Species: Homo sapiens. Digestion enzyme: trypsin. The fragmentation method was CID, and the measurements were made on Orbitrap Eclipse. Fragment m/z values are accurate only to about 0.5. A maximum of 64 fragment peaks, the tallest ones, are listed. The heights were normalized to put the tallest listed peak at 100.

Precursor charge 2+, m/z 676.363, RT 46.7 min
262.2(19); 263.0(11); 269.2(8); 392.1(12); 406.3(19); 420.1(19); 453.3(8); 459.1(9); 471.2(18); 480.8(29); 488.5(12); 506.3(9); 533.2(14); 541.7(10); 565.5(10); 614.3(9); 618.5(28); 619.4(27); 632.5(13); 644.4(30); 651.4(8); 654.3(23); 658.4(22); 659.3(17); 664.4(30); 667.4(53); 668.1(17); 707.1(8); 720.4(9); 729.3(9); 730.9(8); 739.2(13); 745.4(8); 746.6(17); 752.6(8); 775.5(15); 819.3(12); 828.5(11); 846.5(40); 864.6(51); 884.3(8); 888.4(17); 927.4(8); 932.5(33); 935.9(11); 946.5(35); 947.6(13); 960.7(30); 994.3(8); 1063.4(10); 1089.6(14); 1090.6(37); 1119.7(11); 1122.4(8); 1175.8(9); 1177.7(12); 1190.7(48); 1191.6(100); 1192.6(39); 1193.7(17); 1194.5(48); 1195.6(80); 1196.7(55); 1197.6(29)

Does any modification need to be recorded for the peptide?
Yes. Present: a TMTpro tag on the N-terminus.

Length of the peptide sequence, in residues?
9 residues in total.

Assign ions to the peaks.
m/z 667.4: prec-H2O++
m/z 864.6: b5
m/z 846.5: b5-H2O
m/z 1090.6: b7
m/z 932.5: y8
m/z 664.4: b3
m/z 420.1: b1
m/z 262.2: y2
m/z 819.3: y7
m/z 1177.7: b8

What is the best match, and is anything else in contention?
[+304.2071]-DLMTVPESR
Confidence in the match: 0.98

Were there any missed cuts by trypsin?
There are none.

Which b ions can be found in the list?
b1, b3, b5, b7 and b8.

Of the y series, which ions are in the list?
y2, y7 and y8.